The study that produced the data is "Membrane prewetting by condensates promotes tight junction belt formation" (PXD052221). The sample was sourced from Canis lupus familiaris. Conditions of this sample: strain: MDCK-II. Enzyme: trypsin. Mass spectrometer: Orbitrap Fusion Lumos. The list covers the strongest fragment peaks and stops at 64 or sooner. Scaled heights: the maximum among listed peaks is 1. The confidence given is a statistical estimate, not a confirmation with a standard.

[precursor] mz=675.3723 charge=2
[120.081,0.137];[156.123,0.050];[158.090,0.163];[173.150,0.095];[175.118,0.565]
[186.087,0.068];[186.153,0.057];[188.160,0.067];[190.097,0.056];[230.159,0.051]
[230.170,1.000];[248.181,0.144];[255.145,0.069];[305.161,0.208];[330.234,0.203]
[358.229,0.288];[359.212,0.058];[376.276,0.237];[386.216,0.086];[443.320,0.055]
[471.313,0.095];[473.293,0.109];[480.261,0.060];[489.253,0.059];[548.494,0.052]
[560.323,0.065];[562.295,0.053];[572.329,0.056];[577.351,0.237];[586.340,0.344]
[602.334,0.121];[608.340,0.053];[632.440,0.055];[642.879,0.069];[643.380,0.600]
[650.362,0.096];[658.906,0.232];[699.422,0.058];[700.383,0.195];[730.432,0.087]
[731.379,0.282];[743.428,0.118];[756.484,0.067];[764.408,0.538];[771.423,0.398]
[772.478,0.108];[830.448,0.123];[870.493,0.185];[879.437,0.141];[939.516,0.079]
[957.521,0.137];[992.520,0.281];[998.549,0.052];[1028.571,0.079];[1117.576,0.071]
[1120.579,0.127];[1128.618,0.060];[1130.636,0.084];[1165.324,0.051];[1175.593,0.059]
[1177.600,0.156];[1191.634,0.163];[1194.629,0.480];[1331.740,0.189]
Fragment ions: 175.12 is y1; 480.26 is y4; 650.36 is y6; 764.41 is y7; 879.44 is y8; 992.52 is y9; 358.23 is b1; 471.31 is b2; 586.34 is b3; 700.38 is b4; 771.42 is b5; 870.49 is b6; 957.52 is b7; 1028.57 is b8; 158.09 is y1-NH3; 305.16 is y2-NH3; 562.30 is y5-NH3; 939.52 is b7-H2O; 330.23 is a1; 443.32 is a2; 743.43 is a5; 186.09 is internal NA; 120.08 is F immonium; 230.17 is whole tag
Candidate peptides:
  [TMT6plex]-QLDNAVSAFR - 0.99
PTMs: a TMT 6/10/11-plex tag on the N-terminus; Matched intensity: 53%; Bonds covered: 9 of 9; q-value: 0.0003; Protein: Trafficking protein particle complex subunit 8 (TRAPPC8, A0A8C0SEB8); Residues: 623-632; Precursor neutral mass: 1348.730 Da; Order not shown by the fragments: none